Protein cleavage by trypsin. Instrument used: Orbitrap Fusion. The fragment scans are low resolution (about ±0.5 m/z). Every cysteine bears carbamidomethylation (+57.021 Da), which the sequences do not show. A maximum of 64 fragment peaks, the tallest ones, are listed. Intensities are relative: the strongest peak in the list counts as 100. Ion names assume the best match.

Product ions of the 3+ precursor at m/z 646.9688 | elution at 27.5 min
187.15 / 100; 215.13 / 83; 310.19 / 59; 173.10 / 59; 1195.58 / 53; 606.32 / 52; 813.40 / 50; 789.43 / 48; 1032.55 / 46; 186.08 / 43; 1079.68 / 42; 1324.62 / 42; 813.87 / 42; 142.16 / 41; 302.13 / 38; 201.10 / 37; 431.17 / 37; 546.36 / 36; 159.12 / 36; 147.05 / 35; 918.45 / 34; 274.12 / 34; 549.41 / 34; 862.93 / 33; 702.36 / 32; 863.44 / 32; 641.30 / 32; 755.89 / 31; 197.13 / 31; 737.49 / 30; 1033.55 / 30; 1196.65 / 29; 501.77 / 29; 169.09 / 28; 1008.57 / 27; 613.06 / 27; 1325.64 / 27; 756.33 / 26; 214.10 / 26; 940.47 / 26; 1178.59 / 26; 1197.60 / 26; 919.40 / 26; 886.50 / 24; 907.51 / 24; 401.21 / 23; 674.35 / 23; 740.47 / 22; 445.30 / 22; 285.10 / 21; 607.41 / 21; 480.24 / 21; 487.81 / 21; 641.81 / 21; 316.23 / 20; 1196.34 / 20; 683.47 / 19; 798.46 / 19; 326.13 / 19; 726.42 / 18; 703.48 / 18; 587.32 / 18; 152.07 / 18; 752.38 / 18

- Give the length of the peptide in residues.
  Number of residues: 15.

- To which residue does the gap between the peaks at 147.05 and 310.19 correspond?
  Gap 163.14: tyrosine (Y), residue mass 163.06.

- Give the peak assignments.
    187.15 a2
  215.13 b2
  310.19 y2
  1195.58 y9
  813.40 y12++
  789.43 y6
  1032.55 y8
  1324.62 y10
  546.36 y4
  159.12 W immonium
  147.05 y1
  918.45 y7
  862.93 y13++
  641.30 parent-H2O+++
  755.89 y11++
  197.13 b2-H2O
  1033.55 y8 M+1
  1325.64 y10 M+1
  1178.59 y9-NH3
  919.40 y7 M+1
  907.51 b7
  674.35 y5
  445.30 b7-H2O++
  726.42 b6-H2O
  587.32 a5

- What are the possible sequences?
    LTVDWEYNEDQHVYK - high

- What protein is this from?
  Secreted periplasmic Zn-dependent protease (Nmar_1638, A9A1L9), residues 193 to 207.

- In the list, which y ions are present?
  y1, y2, y4, y5, y6, y7, y8, y9, y10, y11, y12 and y13.

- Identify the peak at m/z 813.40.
  The m/z 813.40 peak is y12++, meaning the last 12 residues (DWEYNEDQHVYK), charge 2+.